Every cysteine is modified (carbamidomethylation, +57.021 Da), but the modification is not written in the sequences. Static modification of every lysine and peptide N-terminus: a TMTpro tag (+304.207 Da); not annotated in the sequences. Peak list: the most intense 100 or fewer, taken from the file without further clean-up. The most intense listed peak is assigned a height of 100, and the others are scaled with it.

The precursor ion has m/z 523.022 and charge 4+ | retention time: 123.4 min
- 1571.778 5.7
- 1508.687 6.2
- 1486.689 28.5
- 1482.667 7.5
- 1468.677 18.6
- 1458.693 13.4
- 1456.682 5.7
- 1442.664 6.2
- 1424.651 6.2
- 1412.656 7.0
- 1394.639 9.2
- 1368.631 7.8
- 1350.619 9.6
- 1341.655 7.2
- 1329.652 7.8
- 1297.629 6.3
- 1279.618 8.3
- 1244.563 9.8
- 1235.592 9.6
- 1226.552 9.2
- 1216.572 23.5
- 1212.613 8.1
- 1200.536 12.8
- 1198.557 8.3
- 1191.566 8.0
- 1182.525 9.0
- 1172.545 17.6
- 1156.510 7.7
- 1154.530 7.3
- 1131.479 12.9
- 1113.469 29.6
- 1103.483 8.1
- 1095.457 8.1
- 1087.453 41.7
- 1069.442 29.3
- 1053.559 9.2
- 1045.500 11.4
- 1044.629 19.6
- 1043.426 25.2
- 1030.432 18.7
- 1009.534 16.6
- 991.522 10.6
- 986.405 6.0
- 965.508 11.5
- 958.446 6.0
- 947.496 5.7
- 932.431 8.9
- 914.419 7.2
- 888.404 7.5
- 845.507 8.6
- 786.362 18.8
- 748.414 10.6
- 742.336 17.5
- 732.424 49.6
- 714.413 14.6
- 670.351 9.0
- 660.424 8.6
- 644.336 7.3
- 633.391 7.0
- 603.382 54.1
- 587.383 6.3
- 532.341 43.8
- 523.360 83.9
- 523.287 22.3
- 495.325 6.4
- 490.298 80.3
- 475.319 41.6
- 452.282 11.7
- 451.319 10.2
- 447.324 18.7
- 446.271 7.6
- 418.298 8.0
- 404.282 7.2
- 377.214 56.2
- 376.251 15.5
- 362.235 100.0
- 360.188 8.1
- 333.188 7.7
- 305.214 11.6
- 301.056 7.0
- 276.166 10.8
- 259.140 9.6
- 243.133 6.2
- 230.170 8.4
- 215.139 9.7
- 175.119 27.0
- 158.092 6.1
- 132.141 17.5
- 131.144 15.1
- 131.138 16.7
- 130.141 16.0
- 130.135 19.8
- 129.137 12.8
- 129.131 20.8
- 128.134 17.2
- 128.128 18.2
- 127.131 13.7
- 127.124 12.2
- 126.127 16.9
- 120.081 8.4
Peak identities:
126.127: reporter ion
127.124: reporter ion
127.131: reporter ion
128.128: reporter ion
128.134: reporter ion
129.131: reporter ion
129.137: reporter ion
130.135: reporter ion
130.141: reporter ion
131.138: reporter ion
131.144: reporter ion
132.141: reporter ion
158.092: y1-NH3
175.119: y1
215.139: TL internal
243.133: IE internal
259.140: y2-NH3
276.166: y2
305.214: intact tag
360.188: y3-NH3
362.235: b1
377.214: y3
447.324: a2
475.319: b2
490.298: y4
532.341: b3
603.382: y5
633.391: b4
714.413: y6-H2O
732.424: y6
748.414: b5
845.507: y7
1030.432: b7
1103.483: a8
1113.469: b8-H2O
1131.479: b8
1212.613: y10
1216.572: a9
1226.552: b9-H2O
1244.563: b9
1341.655: y11
1456.682: y12
1458.693: a11
1468.677: b11-H2O
1486.689: b11
Likeliest peptide: GLGTDEDTLIEILTTR with a calcium ion in place of two protons (+37.947 Da); the site is not settled
Reliability: fairly high, 90%
Competing matches: n/a
Taxon: Mus musculus

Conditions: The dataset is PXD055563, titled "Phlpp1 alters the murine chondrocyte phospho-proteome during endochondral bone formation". Species of origin: Mus musculus. Experimental condition: material: chondrocytes; extract: total protein (unenriched); fraction: 12. Enzymatic digestion was performed using trypsin. Acquisition instrument: Orbitrap Fusion Lumos.